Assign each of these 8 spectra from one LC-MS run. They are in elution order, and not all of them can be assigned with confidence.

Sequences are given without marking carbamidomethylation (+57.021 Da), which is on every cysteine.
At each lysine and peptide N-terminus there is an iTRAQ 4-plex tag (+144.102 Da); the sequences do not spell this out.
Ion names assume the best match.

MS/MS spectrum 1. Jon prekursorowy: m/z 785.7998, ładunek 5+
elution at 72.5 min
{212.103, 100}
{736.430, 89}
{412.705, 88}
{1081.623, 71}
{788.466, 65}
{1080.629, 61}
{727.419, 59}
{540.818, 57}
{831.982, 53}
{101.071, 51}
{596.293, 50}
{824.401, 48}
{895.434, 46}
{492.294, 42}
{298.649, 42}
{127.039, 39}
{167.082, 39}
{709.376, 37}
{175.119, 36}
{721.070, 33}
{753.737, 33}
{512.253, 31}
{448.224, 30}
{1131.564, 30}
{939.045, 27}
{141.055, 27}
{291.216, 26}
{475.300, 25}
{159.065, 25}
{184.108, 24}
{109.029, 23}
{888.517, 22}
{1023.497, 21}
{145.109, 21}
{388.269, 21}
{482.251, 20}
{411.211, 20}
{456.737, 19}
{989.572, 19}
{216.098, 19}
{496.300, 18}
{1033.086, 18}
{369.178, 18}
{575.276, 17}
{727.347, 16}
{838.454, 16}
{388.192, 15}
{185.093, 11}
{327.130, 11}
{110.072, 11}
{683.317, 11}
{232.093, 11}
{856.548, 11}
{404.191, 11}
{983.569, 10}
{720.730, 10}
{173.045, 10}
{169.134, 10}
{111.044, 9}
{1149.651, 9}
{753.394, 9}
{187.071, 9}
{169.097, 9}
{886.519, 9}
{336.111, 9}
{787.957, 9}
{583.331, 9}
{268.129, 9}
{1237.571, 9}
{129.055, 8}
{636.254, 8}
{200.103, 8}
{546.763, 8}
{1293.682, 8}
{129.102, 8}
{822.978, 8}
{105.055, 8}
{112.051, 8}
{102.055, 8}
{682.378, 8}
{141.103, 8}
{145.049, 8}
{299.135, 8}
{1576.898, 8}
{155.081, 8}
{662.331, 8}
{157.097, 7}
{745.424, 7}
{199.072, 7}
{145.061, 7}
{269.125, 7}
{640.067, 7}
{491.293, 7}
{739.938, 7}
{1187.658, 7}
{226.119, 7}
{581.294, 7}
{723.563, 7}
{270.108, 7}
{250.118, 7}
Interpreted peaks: y1+ +R 175.119 | y7+ 886.519 | y8+ +P 983.569 | y8++ 492.294 | y9+ +P 1080.629 | y9++ 540.818 | b2+ +EH 411.211 | b3+ +A 482.251 | b4+ +N 596.293 | b4++ 298.649 | b5+ +I 709.376 | b6+ +D 824.401 | b6++ 412.705 | b7+ +A 895.434 | b7++ 448.224 | b8+ +Q 1023.497 | b8++ 512.253 | b13++ 727.347 | y10-H3PO4+ 1149.651 | y12-H3PO4++ 739.938 | y13-H3PO4++ 788.466 | y14-H3PO4++ 831.982 | y15-H3PO4++ 888.517 | y16-H3PO4++ 939.045 | y17-H3PO4++ 989.572 | y18-H3PO4++ 1033.086 | y19-H3PO4++ 1081.623 | b6-NH3++ 404.191 | b9-H2O++ 546.763 | b10-H2O++ 575.276 | b12-NH3++ 683.317 | internal AP-CO 141.103 | internal SG 145.061 | internal PG 155.081 | internal PS-CO 157.097 | internal PS-H2O 167.082 | internal AP 169.097 | internal PN-CO 184.108 | internal PS 185.093 | internal DA 187.071 | internal AQ 200.103 | internal PN 212.103 | internal QS 216.098 | internal SGS 232.093 | internal NPS 299.135 | immonium Q 101.071 | immonium E 102.055 | immonium H 110.072 | tag ion 145.109
Interpretation: EHANIDAQSGSQAPNPSTTISPGKS[Phospho]PPPAKEAAR at M+1 - very strong, 99%
Formula: C155[13C]9H268N48[15N]3O58P
Theoretical neutral mass: 3922.9540 Da
Source protein: NAD-dependent protein deacetylase sirtuin-2 (Sirt2, Q8VDQ8)
Location: 348-381

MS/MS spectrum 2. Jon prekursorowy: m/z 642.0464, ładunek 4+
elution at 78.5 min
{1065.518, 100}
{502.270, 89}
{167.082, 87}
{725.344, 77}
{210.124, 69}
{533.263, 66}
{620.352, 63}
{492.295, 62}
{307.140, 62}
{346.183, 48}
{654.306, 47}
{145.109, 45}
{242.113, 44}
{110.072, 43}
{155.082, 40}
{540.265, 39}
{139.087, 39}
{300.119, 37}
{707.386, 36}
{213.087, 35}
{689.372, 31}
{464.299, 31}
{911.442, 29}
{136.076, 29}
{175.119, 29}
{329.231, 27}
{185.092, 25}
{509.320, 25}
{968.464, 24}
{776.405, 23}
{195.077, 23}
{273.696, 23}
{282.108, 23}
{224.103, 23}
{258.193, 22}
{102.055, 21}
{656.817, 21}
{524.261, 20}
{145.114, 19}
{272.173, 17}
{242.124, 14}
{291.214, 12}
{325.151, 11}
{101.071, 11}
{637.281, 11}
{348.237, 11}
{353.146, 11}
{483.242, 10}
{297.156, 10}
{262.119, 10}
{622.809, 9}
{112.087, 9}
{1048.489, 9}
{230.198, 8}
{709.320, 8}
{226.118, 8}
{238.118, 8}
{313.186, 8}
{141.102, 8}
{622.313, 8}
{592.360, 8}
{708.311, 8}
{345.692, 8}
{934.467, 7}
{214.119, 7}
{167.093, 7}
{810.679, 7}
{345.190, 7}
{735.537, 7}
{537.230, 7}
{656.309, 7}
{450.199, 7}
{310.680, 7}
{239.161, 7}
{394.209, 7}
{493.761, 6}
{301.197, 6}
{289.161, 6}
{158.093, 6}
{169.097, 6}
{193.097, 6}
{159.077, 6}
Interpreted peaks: y1+ +R 175.119 | y3+ +GG 289.161 | y4+ +G 346.183 | y5+ +H 483.242 | y5++ 242.124 | y6+ +G 540.265 | y7+ +N 654.306 | y8+ +A 725.344 | y10+ +SV 911.442 | y11+ +G 968.464 | y12+ +P 1065.518 | y12++ 533.263 | b1+ +I 258.193 | b2+ +A 329.231 | b3+ +Y 492.295 | b4+ +Q 620.352 | b5+ +S 707.386 | y1-NH3+ 158.093 | y6-NH3++ 262.119 | y7-NH3+ 637.281 | y8-NH3+ 708.311 | y12-NH3+ 1048.489 | y12-H2O++ 524.261 | b5-H2O+ 689.372 | b6-H2O+ 776.405 | b8-H3PO4+ 934.467 | a1+ 230.198 | a3+ 464.299 | a4+ 592.360 | internal AP-CO 141.102 | internal PG 155.082 | internal SA 159.077 | internal AP 169.097 | internal PD-CO 185.092 | internal PD 213.087 | internal PGS-H2O 224.103 | internal APG 226.118 | internal PGS 242.113 | internal PDS-H2O 282.108 | internal PDS 300.119 | internal AYQS 450.199 | immonium Q 101.071 | immonium H 110.072 | immonium R-NH3 112.087 | immonium Y 136.076 | tag ion 145.109 | y8-NH3+ isotope 709.320
Interpretation: IAYQSSAS[Phospho]PPDSAPGSVANGHGGGR at M+1 - moderate, 80%; or IAYQSS[Phospho]ASPPDSAPGSVANGHGGGR at M+1 - very weak, 10%
Source protein: Ubiquitin-associated protein 2 (Ubap2, Q91VX2)
Location: 627-651

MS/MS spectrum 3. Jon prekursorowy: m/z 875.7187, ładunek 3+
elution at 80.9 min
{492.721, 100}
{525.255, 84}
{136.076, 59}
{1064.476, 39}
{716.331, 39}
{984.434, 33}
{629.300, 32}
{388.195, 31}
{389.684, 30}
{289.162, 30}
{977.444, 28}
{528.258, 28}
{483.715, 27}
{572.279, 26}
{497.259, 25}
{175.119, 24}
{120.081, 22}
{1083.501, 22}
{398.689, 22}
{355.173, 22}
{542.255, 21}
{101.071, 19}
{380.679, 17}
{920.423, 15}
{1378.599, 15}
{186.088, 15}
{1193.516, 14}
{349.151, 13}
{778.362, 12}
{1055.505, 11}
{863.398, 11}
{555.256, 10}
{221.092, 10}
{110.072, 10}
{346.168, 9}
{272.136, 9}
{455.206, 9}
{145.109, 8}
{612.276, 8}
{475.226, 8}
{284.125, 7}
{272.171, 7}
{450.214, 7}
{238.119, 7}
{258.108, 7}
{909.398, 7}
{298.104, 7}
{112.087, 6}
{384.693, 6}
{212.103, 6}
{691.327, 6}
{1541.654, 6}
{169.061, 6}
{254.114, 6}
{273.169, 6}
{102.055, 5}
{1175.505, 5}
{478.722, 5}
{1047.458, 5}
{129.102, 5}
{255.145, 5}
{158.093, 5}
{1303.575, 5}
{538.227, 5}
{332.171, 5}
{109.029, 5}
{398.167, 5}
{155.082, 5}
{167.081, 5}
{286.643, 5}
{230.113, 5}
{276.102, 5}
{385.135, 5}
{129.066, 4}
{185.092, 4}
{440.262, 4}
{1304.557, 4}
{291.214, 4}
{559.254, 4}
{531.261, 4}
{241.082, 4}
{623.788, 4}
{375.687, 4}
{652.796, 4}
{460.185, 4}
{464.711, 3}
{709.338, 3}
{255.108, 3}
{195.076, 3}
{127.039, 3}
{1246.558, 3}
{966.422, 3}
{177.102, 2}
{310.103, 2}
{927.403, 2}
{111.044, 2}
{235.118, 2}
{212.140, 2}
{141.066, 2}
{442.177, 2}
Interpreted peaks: y1+ +R 175.119 | y2+ +N 289.162 | y4+ +GE 475.226 | y4++ 238.119 | y5+ +P 572.279 | y5++ 286.643 | y6+ +G 629.300 | y7+ +S 716.331 | y8+ +F 863.398 | y9+ +G 920.423 | y10+ +G 977.444 | y11+ +S 1064.476 | y12+ +E 1193.516 | y14+ +GQ 1378.599 | y15+ +Y 1541.654 | b1+ +Q 273.169 | b2+ +D 388.195 | b3+ +H 525.255 | b5+ +PS 709.338 | b5++ 355.173 | b6++ +S 398.689 | b7+ +M 927.403 | b8+ +G 984.434 | b8++ 492.721 | b9+ +V 1083.501 | b9++ 542.255 | b10+ +Y 1246.558 | b10++ 623.788 | y1-NH3+ 158.093 | y2-NH3+ 272.136 | y5-NH3+ 555.256 | y6-NH3+ 612.276 | y11-NH3+ 1047.458 | y12-H2O+ 1175.505 | y13-NH3+ 1304.557 | b5-H2O+ 691.327 | b5-H2O++ 346.168 | b6-H2O+ 778.362 | b6-H2O++ 389.684 | b7-H2O+ 909.398 | b7-H2O++ 455.206 | b8-H2O+ 966.422 | b8-H2O++ 483.715 | a3+ 497.259 | a9+ 1055.505 | internal GP 155.082 | internal PS-H2O 167.081 | internal PS 185.092 | internal GQ 186.088 | internal GPG 212.103 | internal YG 221.092 | internal QE-CO 230.113 | internal HP 235.118 | internal QE 258.108 | internal SMG 276.102 | internal PGE 284.125 | internal YGQ 349.151 | internal PGEN 398.167 | internal PSSMG 460.185 | internal PSSMGV 559.254 | immonium Q 101.071 | immonium E 102.055 | immonium H 110.072 | immonium R-NH3 112.087 | immonium F 120.081 | immonium Y 136.076 | tag ion 145.109
Interpretation: QDHPSSMGVYGQESGGFSGPGENR at M+1 - very strong, 99%
Formula: C106[13C]3H162N33[15N]O40S
Theoretical neutral mass: 2623.1479 Da
Source protein: RNA-binding protein EWS (Ewsr1, Q61545)
Location: 269-292

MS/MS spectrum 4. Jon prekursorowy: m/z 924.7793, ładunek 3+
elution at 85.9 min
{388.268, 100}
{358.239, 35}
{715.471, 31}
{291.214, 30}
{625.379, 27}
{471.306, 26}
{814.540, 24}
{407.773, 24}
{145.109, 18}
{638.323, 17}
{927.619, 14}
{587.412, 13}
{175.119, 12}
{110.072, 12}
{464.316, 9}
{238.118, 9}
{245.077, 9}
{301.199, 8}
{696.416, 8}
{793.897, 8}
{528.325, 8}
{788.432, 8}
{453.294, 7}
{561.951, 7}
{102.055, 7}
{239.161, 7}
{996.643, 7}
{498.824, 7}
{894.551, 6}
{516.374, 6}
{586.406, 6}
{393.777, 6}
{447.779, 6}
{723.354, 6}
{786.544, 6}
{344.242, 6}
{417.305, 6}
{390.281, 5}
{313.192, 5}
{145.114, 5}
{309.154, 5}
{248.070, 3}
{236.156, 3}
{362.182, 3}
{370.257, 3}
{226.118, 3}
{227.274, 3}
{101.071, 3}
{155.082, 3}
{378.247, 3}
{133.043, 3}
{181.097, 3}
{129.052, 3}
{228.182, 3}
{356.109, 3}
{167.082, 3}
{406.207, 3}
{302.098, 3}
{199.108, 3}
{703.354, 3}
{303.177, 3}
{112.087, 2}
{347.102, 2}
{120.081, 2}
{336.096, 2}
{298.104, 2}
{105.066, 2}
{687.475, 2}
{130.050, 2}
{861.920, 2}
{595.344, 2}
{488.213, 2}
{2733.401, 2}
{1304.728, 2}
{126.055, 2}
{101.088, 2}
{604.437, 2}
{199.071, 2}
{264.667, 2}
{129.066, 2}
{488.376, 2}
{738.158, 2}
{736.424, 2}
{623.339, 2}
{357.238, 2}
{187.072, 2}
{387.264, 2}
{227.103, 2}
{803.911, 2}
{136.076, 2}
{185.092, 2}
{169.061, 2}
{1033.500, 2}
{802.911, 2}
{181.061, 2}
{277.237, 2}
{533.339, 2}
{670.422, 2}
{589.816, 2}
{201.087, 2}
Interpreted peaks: y1+ +K 291.214 | y2+ +P 388.268 | y5+ +PGT[Phospho] 723.354 | y5++ 362.182 | b1+ +K 417.305 | b2+ +V 516.374 | b3+ +A 587.412 | b4+ +Q 715.471 | b4++ 358.239 | b5+ +V 814.540 | b5++ 407.773 | b6+ +L 927.619 | b6++ 464.316 | b12++ 802.911 | y2-H2O+ 370.257 | y3-H3PO4+ 471.306 | y3-H3PO4++ 236.156 | y4-H3PO4+ 528.325 | y4-H3PO4++ 264.667 | y5-H3PO4+ 625.379 | y5-H3PO4++ 313.192 | y6-H3PO4+ 696.416 | b7-H2O+ 996.643 | b7-H2O++ 498.824 | a2+ 488.376 | a4+ 687.475 | a5+ 786.544 | internal PG 155.082 | internal EG-H2O 169.061 | internal EG 187.072 | internal EA 201.087 | internal APG 226.118 | internal ED 245.077 | internal SC 248.070 | internal GED 302.098 | internal PGT[Phospho] 336.096 | internal CEG 347.102 | immonium Q 101.071 | immonium E 102.055 | immonium C(cam) 133.043 | tag ion 145.109
Interpretation: KVAQVLSCEGEDEDEAPGT[Phospho]PK at M+1 - very strong, 99%
Formula: C105[13C]9H188N28[15N]3O44PS
Theoretical neutral mass: 2770.3098 Da
Source protein: DNA ligase 1 (Lig1, P37913)
Location: 59-79

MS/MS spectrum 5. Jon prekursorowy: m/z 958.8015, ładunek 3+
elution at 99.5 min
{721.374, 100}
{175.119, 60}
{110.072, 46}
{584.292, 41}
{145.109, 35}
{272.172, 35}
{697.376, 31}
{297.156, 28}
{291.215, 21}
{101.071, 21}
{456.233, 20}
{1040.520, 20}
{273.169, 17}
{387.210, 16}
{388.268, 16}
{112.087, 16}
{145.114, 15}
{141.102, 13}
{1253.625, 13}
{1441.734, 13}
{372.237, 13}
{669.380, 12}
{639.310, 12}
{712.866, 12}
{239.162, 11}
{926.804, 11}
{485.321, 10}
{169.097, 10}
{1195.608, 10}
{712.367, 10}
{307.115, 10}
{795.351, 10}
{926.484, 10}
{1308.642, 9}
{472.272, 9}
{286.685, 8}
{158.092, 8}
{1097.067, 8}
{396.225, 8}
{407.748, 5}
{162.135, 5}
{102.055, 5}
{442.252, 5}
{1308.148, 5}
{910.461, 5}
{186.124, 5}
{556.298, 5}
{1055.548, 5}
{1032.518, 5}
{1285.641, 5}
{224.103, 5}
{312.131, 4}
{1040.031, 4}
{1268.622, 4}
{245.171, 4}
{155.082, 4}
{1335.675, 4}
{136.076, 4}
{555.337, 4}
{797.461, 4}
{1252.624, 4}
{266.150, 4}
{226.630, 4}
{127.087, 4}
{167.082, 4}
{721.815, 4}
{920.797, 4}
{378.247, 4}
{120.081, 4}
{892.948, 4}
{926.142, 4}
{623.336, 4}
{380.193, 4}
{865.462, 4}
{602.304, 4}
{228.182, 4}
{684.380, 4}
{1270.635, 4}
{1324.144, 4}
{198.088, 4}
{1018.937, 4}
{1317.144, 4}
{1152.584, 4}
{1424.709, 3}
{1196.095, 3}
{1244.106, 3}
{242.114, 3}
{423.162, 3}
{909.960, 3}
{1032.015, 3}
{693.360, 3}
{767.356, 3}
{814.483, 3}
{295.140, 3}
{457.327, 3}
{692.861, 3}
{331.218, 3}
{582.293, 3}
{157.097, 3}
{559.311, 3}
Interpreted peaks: y1+ +R 175.119 | y2+ +R 331.218 | y4++ +IQ 286.685 | y6+ +LE 814.483 | y6++ 407.748 | y7++ +E 472.272 | y11++ 692.861 | y12+ +G 1441.734 | y12++ 721.374 | y18++ 1040.520 | y19++ +L 1097.067 | b1+ +Q 273.169 | b2+ +N 387.210 | b5+ +S[Phospho]QL 795.351 | y1-NH3+ 158.092 | y3-NH3+ 442.252 | y4-NH3+ 555.337 | y5-NH3+ 684.380 | y6-NH3+ 797.461 | y8-NH3+ 1055.548 | y10-NH3+ 1270.635 | y12-NH3+ 1424.709 | y12-H2O++ 712.367 | y12-NH3++ 712.866 | y18-NH3++ 1032.015 | y20-NH3++ 1152.584 | y21-H3PO4++ 1195.608 | y22-H3PO4++ 1252.624 | b3-H3PO4+ 456.233 | b4-H3PO4+ 584.292 | b5-H3PO4+ 697.376 | b7-H3PO4+ 865.462 | b11-H3PO4+ 1335.675 | a1+ 245.171 | a5+ 767.356 | parent-H3PO4+++ 926.142 | internal GP-CO 127.087 | internal PA-CO 141.102 | internal GP 155.082 | internal PA 169.097 | internal GPS-H2O 224.103 | internal GPS 242.114 | internal PAQ 297.156 | internal PAQV 396.225 | internal PAQVQN[Deamidated] 639.310 | immonium Q 101.071 | immonium E 102.055 | immonium R-NH3 112.087 | tag ion 145.109 | y11++ isotope 693.360 | parent-H3PO4+++ isotope 926.484 | y18-NH3++ isotope 1032.518
Interpretation: QNS[Phospho]QLPAQVQN[Deamidated]GPSQEELEIQRR - strong, 90%
Formula: C113[13C]3H193N37[15N]O45P
Theoretical neutral mass: 2873.3791 Da
Source protein: Protein enabled homolog (Enah, Q03173)
Location: 142-164

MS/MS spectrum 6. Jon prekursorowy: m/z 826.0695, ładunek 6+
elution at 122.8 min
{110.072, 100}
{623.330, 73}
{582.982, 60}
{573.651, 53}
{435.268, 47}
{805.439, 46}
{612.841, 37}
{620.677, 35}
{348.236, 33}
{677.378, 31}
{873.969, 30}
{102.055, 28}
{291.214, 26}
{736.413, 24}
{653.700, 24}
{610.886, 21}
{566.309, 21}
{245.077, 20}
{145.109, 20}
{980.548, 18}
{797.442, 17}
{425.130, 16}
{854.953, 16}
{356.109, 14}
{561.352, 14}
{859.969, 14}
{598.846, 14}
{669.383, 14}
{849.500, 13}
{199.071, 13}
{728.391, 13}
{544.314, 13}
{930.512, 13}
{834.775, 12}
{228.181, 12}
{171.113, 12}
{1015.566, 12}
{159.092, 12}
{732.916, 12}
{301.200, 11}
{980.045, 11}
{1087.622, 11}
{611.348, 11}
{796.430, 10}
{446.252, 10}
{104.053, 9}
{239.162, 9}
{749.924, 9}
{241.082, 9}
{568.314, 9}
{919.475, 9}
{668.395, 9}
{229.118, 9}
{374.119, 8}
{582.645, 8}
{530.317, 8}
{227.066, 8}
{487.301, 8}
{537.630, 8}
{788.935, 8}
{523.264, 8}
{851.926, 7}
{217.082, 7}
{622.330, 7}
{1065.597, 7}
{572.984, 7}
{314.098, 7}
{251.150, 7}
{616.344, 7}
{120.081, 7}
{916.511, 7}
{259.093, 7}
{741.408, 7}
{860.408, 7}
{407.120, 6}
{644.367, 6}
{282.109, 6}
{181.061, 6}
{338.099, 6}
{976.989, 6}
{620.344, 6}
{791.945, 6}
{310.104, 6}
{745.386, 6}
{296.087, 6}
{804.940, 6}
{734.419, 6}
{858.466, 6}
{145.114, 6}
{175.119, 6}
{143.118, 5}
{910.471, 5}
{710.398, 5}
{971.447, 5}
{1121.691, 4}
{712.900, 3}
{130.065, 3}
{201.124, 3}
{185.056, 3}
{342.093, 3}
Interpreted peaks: y1+ +K 291.214 | y2+ +G 348.236 | y3+ +S 435.268 | y4+ +M 566.309 | y5+ +G 623.330 | y6+ +L 736.413 | y7+ +L 849.500 | y8+ +K 1121.691 | y8++ 561.352 | y9++ +V 610.886 | y10++ +D 668.395 | y11++ +E 732.916 | y12++ +E 797.442 | y13++ +D 854.953 | y14++ +E 919.475 | y15++ +D 976.989 | b6++ 446.252 | b8+ +PV 1087.622 | b8++ 544.314 | b9++ +H 612.841 | b10++ +I 669.383 | b11++ +S 712.900 | b12++ +G 741.408 | b13++ +Q 805.439 | b14++ +H 873.969 | b14+++ 582.982 | b15++ +L 930.512 | b15+++ 620.677 | b16++ +V 980.045 | b16+++ 653.700 | b17++ +A 1015.566 | b17+++ 677.378 | b18+++ +V 710.398 | b20+++ +EE 796.430 | b21+++ +D 834.775 | y12-NH3++ 788.935 | y14-H2O++ 910.471 | internal VA-CO 143.118 | internal VA 171.113 | internal IS 201.124 | internal ED-CO 217.082 | internal ED-H2O 227.066 | internal VE 229.118 | internal EE-H2O 241.082 | internal ED 245.077 | internal HI 251.150 | internal EE 259.093 | internal EED-H2O 356.109 | internal EED 374.119 | internal DVK 487.301 | internal EDVK 616.344 | immonium E 102.055 | immonium M 104.053 | immonium H 110.072 | tag ion 145.109 | b16++ isotope 980.548
Interpretation: LKCGSGPVHISGQHLVAVEEDAES[Phospho]EDEDEEDVKLLGMSGK at M+1 - very strong, 99%
Formula: C195[13C]12H338N53[15N]4O76PS2
Theoretical neutral mass: 4949.3799 Da
Source protein: Nucleophosmin (Npm1, Q61937)
Location: 102-141

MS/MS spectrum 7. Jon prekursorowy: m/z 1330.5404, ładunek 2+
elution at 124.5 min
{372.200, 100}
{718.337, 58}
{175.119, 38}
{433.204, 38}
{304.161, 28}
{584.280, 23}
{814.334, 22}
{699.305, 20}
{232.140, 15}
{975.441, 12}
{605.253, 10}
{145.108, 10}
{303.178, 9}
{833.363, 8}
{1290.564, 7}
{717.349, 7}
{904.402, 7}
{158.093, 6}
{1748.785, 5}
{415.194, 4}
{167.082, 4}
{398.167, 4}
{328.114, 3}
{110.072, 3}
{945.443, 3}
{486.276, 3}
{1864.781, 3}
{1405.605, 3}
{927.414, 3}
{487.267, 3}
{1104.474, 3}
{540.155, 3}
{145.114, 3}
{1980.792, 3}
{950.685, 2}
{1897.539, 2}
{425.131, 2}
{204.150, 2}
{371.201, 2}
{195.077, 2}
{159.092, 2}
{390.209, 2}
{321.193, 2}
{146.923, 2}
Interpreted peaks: y1+ +R 175.119 | y2+ +E 304.161 | y3+ +E 433.204 | y5+ +GN[Deamidated] 605.253 | y6+ +L 718.337 | y7+ +D 833.363 | y8+ +A 904.402 | y9+ +A 975.441 | y10+ +E 1104.474 | y11+ +W 1290.564 | b1+ +S 232.140 | b2+ +A 303.178 | b3+ +S 390.209 | b4+ +P 487.267 | y1-NH3+ 158.093 | y3-H2O+ 415.194 | b3-H2O+ 372.200 | b5-H2O+ 584.280 | b6-H2O+ 699.305 | b7-H2O+ 814.334 | b8-H2O+ 927.414 | internal PDD 328.114 | immonium W 159.092 | tag ion 145.108
Interpretation: SASPDDDLGS[Phospho]SNWEAADLGN[Deamidated]EER - strong, 90%
Formula: C102[13C]3H159N29[15N]O49P
Theoretical neutral mass: 2659.0681 Da
Source protein: Small acidic protein (Smap, Q9R0P4)
Location: 15-37

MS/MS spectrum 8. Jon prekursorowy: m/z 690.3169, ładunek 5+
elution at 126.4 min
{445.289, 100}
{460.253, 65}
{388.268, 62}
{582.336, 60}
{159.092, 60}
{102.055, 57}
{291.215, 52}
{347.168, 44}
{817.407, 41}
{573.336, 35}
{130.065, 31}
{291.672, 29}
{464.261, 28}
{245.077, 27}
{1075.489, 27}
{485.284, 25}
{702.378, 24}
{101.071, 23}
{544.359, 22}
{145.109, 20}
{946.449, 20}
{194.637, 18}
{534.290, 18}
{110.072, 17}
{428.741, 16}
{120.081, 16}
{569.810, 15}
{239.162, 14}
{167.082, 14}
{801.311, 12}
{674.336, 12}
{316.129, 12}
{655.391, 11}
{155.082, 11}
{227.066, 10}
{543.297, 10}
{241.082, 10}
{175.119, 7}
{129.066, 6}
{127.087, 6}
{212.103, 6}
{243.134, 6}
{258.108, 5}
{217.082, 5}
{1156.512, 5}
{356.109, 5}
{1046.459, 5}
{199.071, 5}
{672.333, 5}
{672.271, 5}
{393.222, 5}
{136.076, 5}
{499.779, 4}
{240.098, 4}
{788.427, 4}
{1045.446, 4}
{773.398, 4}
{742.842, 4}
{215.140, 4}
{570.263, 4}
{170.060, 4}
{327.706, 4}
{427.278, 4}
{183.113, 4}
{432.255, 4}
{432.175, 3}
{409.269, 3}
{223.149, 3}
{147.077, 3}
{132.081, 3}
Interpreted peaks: y1+ +K 291.215 | y2+ +P 388.268 | y2++ 194.637 | y3+ +G 445.289 | y3++ 223.149 | y4+ +V 544.359 | b2+ +SD 347.168 | b3+ +L 460.253 | b4+ +I 573.336 | b5+ +E 702.378 | b6+ +D 817.407 | b7+ +E 946.449 | b8+ +E 1075.489 | y3-H2O+ 427.278 | y5-NH3+ 655.391 | a3+ 432.255 | internal GP-CO 127.087 | internal GP 155.082 | internal DT-H2O 199.071 | internal IE-CO 215.140 | internal DT 217.082 | internal ED-H2O 227.066 | internal EQ-H2O 240.098 | internal IE 243.134 | internal ED 245.077 | internal EQ 258.108 | internal EW 316.129 | immonium Q 101.071 | immonium E 102.055 | immonium W 159.092 | tag ion 145.109
Interpretation: SDLIEDEELEDTGKGS[Phospho]EDEWEQVGPK at M+1 - weak, 50%; or SDLIEDEELEDT[Phospho]GKGSEDEWEQVGPK at M+1 - very weak, 30%; or SDLIEDEELEDT[Phospho]GKGSEDEWEQ[Deamidated]VGPK - very weak, 5%
Source protein: Ubiquitin carboxyl-terminal hydrolase 10 (Usp10, P52479)
Location: 555-580

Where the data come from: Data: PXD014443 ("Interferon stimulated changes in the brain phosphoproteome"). Sample organism: Mus musculus. The proteins were cleaved with trypsin. Tandem mass spectra were obtained on Q Exactive.